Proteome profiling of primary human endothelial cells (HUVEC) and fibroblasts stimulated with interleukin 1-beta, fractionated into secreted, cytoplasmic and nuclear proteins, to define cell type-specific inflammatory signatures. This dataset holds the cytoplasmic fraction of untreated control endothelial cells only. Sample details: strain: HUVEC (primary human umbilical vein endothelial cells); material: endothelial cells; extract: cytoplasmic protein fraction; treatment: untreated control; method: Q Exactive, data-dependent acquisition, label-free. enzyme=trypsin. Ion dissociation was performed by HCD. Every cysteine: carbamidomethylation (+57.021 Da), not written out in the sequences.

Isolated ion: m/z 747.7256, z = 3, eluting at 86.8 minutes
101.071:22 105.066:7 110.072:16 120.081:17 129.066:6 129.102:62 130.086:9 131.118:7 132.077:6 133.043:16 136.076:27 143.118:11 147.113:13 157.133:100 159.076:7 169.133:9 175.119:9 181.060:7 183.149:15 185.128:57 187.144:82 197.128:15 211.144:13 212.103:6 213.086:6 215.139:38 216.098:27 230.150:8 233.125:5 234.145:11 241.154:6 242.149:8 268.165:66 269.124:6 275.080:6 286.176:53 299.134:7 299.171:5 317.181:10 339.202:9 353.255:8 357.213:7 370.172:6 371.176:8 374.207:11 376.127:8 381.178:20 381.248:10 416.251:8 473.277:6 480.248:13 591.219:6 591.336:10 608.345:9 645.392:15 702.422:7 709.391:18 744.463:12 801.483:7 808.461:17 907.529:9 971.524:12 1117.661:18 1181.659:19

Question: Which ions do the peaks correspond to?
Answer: y1 +K (147.11) | y2 +S (234.15) | y3 +M[Oxidation] (381.18) | y4 +V (480.25) | y5 +K (608.35) | y6 +T (709.39) | y7 +V (808.46) | y8 +Y (971.52) | y10 +PL (1181.66) | y10^2+ (591.34) | b2 +AI (185.13) | b3 +T (286.18) | y1-H2O (129.10) | y1-NH3 (130.09) | y3-CH4SO (317.18) | y4-CH4SO (416.25) | y6-CH4SO (645.39) | y7-CH4SO (744.46) | y8-CH4SO (907.53) | y10-CH4SO (1117.66) | b3-H2O (268.17) | b4-H2O (381.25) | a2 (157.13) | internal AS (159.08) | internal PL-CO (183.15) | internal IT-CO (187.14) | internal IT-H2O (197.13) | internal PL (211.14) | internal IT (215.14) | internal SQ (216.10) | internal TK (230.15) | internal NC (275.08) | internal CPL (371.18) | internal PLY (374.21) | internal TNC (376.13) | internal PLYV (473.28) | internal PLYVTK (702.42) | imm Q (101.07) | imm C(cam) (133.04) | imm Y (136.08)

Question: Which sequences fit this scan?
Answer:
1) AITIASQTNCPLYVTKVM[Oxidation]SK, probability 99%

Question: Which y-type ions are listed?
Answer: y1, y2, y3, y4, y5, y6, y7, y8 and y10.

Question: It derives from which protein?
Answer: Dihydropyrimidinase-related protein 3 (DPYSL3, Q14195), residues 239 to 258.

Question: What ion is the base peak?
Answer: Peak m/z 157.133 -> a2: the first 2 residues (AI), charge 1+, minus CO.

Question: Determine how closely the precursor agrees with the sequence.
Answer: m/z (calc) = 747.7254; error = +0.2 ppm.